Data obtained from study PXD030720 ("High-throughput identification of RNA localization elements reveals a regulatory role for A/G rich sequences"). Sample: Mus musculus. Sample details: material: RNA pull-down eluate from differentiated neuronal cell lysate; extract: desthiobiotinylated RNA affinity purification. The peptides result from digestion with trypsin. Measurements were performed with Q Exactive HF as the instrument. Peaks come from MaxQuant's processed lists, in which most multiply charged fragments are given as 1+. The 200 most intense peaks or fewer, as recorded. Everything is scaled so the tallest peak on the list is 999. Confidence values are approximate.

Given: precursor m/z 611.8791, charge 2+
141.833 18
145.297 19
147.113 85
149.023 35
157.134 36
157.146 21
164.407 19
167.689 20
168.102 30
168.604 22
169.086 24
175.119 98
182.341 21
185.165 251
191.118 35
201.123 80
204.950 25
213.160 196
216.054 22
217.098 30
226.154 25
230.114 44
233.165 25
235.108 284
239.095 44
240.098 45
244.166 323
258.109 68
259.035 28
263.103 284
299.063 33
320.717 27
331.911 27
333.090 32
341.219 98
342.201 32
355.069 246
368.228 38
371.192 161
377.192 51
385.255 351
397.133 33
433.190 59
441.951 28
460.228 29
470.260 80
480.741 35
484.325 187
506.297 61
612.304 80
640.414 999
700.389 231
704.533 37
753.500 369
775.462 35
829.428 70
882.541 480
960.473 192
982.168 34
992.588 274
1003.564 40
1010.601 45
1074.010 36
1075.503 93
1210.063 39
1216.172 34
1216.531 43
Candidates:
* VLQELGVVPLR 0.99
Mods: none
Elemental formula: C56H99N15O15
Monoisotopic mass: 1221.7445 Da
Intensity explained: 54%
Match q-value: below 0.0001
Observed mass: 1221.744 Da
Residues the ladder does not order: V1-L2, G6-V7, P9-L10
Interpreted peaks: 175.119: y1, 185.165: a2, 213.160: b2, 230.114: QE-CO internal, 240.098: QE-H2O internal, 258.109: QE internal, 341.219: b3, 368.228: y3-NH3, 371.192: LQE internal, 385.255: y3, 470.260: b4, 484.325: y4, 640.414: y6, 753.500: y7, 882.541: y8, 992.588: y9-H2O, 1010.601: y9